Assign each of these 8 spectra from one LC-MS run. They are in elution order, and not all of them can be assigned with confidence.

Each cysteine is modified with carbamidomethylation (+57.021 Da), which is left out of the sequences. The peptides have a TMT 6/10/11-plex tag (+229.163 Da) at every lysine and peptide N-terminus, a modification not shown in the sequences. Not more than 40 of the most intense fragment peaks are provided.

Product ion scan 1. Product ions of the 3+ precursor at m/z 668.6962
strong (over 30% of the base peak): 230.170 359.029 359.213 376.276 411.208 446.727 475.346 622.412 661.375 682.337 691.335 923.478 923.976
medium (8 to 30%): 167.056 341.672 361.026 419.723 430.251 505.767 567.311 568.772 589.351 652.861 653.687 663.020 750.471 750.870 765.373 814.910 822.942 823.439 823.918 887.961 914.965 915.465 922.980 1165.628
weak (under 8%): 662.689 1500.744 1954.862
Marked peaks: y_1 +K at 376.276; y_2 +V at 475.346; y_3 +F at 622.412; y_4 +Q at 750.471; y_9++ at 661.375; y_12++ +AHD at 822.942; b_1 +E at 359.213; b_2 +A at 430.251; b_3 +H at 567.311; b_4 +D at 682.337; b_4++ at 341.672; b_5++ +R at 419.723; b_10++ at 691.335; y_9-NH3++ at 652.861; b_5-NH3++ at 411.208; b_6-NH3++ at 446.727; precursor-NH3+++ at 662.689; tag ion at 230.170; precursor-NH3+++ M+1 at 663.020; y_12++ M+1 at 823.439
Best candidate: EAHDRAENTQFVK selected as M+1
ID confidence: high
Other candidates: n/a
Modifications: only the fixed ones

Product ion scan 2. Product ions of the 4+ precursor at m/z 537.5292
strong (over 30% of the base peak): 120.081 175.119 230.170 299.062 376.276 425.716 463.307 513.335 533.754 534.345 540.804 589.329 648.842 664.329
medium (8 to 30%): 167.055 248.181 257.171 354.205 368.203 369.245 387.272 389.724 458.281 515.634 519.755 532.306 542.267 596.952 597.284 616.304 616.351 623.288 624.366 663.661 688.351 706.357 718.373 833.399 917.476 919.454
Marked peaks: y_1 +K at 376.276; y_2 +S at 463.307; y_3 +A at 534.345; y_7++ at 540.804; y_9++ +SE at 648.842; y_10++ +D at 706.357; b_4++ at 368.203; b_5++ +D at 425.716; b_7++ +SE at 533.754; b_2-NH3 at 532.306; b_3-NH3 at 589.329; b_4-NH3 at 718.373; b_5-NH3 at 833.399; b_6-H2O at 919.454; immonium F at 120.081; tag ion at 230.170
Best candidate: RYGEDSEQFRDASK selected as M+1
ID confidence: fairly high
Other candidates: n/a
Modifications: only the fixed ones

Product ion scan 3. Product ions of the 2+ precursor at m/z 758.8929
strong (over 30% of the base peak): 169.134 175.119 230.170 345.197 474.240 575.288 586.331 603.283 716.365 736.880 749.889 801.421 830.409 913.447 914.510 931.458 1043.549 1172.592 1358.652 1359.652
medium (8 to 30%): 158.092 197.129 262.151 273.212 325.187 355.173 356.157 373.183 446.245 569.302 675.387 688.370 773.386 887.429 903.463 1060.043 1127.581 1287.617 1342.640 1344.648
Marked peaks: y_1 +R at 175.119; y_2 +S at 262.151; y_5 +PVQ at 586.331; y_8 +GGT at 801.421; y_9 +L at 914.510; y_10 +E at 1043.549; y_11 +E at 1172.592; b_1 +D at 345.197; b_2 +E at 474.240; b_3 +E at 603.283; b_4 +L at 716.365; b_5 +G at 773.386; b_6 +G at 830.409; b_7 +T at 931.458; b_9 +PV at 1127.581; y_1-NH3 at 158.092; y_3-NH3 at 373.183; y_5-NH3 at 569.302; b_7-H2O at 913.447; a_2 at 446.245; a_3 at 575.288; a_4 at 688.370; a_7 at 903.463; precursor-H2O++ at 749.889; internal PV-CO at 169.134; internal PV at 197.129; internal PVQ at 325.187; tag ion at 230.170
Best candidate: DEELGGTPVQSR
ID confidence: high
Other candidates: n/a
Modifications: only the fixed ones

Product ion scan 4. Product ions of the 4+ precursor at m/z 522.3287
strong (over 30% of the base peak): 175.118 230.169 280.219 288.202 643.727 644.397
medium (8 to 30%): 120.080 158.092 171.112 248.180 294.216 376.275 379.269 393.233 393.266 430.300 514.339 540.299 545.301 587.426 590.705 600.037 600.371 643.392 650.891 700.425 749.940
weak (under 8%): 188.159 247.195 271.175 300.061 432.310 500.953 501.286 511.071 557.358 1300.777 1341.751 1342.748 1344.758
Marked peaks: y_1 +R at 175.118; y_2 +L at 288.202; y_5 +AGE at 545.301; y_10 at 1300.777; y_10++ at 650.891; y_12++ +PT at 749.940; b_1 +K at 587.426; b_1++ at 294.216; b_3++ +PT at 393.266; b_8+++ at 514.339; b_11+++ +AGE at 600.037; y_1-NH3 at 158.092; y_2-NH3 at 271.175; tag ion at 230.169; b_11+++ M+1 at 600.371
Best candidate: KPTPSTLKAGELR selected as M+1
ID confidence: medium
Other candidates: n/a

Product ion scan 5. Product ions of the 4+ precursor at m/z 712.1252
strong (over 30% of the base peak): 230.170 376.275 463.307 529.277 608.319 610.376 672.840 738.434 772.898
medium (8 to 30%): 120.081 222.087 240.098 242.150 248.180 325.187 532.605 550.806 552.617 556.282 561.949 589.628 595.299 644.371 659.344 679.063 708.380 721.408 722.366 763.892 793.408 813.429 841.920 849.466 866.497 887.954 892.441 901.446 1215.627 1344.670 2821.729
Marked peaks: y_1 +K at 376.275; y_2 +S at 463.307; y_3 +F at 610.376; y_4 +Q at 738.434; y_5 +Q at 866.497; b_8++ at 550.806; b_9 +D at 1215.627; b_9++ at 608.319; b_10 +E at 1344.670; b_10++ at 672.840; y_4-NH3 at 721.408; y_5-NH3 at 849.466; b_3-NH3 at 644.371; internal LQ at 242.150; internal PLGG at 325.187; immonium F at 120.081; tag ion at 230.170
Best candidate: QRFPLGGDDEVM(ox)SSTLQQFSK selected as M+1
ID confidence: fairly high
Other candidates: n/a
Modifications: oxidation on M12

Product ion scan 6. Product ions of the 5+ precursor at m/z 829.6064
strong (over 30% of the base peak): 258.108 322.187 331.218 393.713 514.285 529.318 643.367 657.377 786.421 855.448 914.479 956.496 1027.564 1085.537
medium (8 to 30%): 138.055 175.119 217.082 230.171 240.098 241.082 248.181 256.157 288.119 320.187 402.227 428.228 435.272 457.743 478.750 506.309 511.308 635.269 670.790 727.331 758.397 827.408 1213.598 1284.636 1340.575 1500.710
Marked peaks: y_1 +R at 175.119; y_2 +F at 322.187; y_3 +I at 435.272; y_4 +A at 506.309; y_5 +H at 643.367; y_6 +D at 758.397; y_7 +P at 855.448; y_7++ at 428.228; y_8 +T at 956.496; y_8++ at 478.750; y_9 +E at 1085.537; y_10 +Q at 1213.598; y_11 +A at 1284.636; y_13 +SE at 1500.710; b_1 +T at 331.218; b_3 +PT at 529.318; b_4 +Q at 657.377; b_5 +E at 786.421; b_6 +Q at 914.479; b_7 +L at 1027.564; b_3-H2O at 511.308; internal SE at 217.082; internal QE-H2O at 240.098; internal QE at 258.108; internal SEA at 288.119; tag ion at 230.171
Best candidate: TPTQEQLLAAAM(ox)AAARGEDEDEVSEAQETPDHAIFR selected as M+1
ID confidence: fairly high
Other candidates: n/a
Modifications: oxidation on M12

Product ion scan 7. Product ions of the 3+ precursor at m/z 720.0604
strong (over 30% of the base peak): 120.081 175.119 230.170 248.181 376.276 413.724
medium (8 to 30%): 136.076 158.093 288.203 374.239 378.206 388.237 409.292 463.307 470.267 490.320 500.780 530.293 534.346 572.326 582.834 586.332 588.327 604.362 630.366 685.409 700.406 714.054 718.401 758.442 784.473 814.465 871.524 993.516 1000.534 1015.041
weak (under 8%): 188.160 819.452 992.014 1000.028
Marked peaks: y_1 +K at 376.276; y_3 +NN at 604.362; y_4 +N at 718.401; y_5 +T at 819.452; y_7 +SS at 993.516; b_2 +FI at 490.320; b_4++ +RE at 388.237; b_7++ +LFE at 582.834; b_4-NH3 at 758.442; b_5-NH3 at 871.524; precursor-NH3+++ at 714.054; immonium F at 120.081; tag ion at 230.170
Best candidate: FIRELFESSTNNNK selected as M+1
ID confidence: high
Other candidates: n/a
Modifications: only the fixed ones

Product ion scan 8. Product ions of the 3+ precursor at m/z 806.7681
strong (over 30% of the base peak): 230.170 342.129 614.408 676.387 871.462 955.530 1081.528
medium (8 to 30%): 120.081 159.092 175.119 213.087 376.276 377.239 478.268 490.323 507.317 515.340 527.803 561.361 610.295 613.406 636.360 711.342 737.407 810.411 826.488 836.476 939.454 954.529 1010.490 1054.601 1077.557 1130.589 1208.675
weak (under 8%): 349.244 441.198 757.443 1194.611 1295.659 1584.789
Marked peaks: y_1 +K at 376.276; y_2 +M at 507.317; y_3 +E at 636.360; y_4 +T at 737.407; y_5 +V at 836.476; y_12++ at 871.462; b_1 +F at 377.239; b_2 +L at 490.323; b_3 +A at 561.361; b_4 +D at 676.387; b_7-NH3 at 1077.557; a_1 at 349.244; immonium F at 120.081; immonium W at 159.092; tag ion at 230.170
Best candidate: FLADFRDLTSWVTEMK selected as M+1
ID confidence: high
Other candidates: n/a
Modifications: only the fixed ones

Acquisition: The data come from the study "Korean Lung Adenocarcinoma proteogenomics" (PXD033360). Sample from Homo sapiens. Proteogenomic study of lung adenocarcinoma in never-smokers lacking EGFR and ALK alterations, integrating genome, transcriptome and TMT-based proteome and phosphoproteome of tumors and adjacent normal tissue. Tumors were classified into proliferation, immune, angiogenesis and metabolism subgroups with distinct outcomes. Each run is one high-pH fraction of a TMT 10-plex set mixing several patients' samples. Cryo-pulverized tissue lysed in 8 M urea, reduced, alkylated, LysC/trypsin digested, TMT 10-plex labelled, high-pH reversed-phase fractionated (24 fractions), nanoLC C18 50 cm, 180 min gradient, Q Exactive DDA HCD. The protease here was trypsin. Fragmentation: HCD; instrument: Q Exactive.